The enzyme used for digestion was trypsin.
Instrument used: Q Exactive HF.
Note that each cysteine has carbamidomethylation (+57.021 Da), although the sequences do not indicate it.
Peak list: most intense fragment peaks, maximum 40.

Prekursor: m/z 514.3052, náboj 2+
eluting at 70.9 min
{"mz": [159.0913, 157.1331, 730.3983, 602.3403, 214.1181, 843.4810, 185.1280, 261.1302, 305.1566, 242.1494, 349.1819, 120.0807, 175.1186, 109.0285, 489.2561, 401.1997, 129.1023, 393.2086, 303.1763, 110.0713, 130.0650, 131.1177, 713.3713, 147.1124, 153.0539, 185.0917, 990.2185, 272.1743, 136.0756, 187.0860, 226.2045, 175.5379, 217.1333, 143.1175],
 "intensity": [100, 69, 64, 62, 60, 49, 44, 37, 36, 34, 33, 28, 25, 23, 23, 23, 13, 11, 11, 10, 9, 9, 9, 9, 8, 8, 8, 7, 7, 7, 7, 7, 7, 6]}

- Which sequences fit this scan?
  ALLQLWQR [near certain]

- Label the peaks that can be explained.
  157.1331: a2, 159.0913: imm W, 175.1186: y1, 185.1280: b2, 242.1494: internal-LQ, 303.1763: y2, 489.2561: y3, 602.3403: y4, 713.3713: y5-NH3, 730.3983: y5, 843.4810: y6

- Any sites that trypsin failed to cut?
  Missed cleavages: none.

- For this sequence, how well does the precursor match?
  Calculation gives m/z 514.3060, hence an error of -1.6 ppm.